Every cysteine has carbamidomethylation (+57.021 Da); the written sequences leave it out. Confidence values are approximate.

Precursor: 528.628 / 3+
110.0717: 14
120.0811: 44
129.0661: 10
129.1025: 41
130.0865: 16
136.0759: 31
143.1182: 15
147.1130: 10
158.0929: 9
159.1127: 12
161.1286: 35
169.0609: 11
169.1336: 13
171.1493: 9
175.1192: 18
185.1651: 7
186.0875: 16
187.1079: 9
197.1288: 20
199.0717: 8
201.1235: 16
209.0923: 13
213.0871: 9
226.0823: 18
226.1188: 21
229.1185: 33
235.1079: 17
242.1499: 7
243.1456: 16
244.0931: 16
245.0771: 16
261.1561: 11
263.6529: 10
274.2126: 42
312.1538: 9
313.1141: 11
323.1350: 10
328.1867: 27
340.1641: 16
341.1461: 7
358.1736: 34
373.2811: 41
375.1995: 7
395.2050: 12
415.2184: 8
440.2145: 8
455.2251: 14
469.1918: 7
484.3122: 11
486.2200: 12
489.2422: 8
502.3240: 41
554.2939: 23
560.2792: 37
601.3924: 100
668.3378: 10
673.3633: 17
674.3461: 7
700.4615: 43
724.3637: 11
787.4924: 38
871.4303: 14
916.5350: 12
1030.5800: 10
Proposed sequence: unassigned
Measured neutral mass: 1582.862 Da

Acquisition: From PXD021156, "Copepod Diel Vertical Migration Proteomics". Proteins were subjected to digestion with trypsin. Fragmentation was carried out by HCD, with Q Exactive as the instrument.